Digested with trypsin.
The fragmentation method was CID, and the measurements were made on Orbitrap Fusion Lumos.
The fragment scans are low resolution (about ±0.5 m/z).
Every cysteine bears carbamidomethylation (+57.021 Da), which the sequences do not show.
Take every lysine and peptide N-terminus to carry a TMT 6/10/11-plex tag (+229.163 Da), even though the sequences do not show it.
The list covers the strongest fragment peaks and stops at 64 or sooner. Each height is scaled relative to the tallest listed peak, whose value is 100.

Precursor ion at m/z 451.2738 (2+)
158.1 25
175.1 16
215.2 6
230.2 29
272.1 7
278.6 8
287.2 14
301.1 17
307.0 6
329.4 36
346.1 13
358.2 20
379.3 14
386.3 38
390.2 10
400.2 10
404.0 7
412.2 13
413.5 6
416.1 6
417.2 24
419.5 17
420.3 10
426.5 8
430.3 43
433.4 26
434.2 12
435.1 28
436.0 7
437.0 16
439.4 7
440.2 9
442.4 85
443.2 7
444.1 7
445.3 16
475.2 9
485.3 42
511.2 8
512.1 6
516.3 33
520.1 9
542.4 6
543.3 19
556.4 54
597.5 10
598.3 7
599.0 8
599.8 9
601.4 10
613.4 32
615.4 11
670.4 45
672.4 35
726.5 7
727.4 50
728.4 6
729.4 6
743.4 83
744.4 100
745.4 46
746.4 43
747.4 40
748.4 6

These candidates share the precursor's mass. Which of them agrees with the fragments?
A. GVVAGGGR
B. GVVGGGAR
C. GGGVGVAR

A
For the b and y ions, the match counts are 12 for A, 10 for B and 4 for C.

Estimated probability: 0.99
Assignments:
* 175.1 = y1
* 346.1 = y4
* 417.2 = y5
* 516.3 = y6
* 615.4 = y7
* 287.2 = b1
* 386.3 = b2
* 485.3 = b3
* 556.4 = b4
* 613.4 = b5
* 670.4 = b6
* 727.4 = b7
* 158.1 = y1-NH3
* 215.2 = y2-NH3
* 272.1 = y3-NH3
* 400.2 = y5-NH3
* 358.2 = a2
* 442.4 = precursor-H2O++
* 728.4 = b7 13C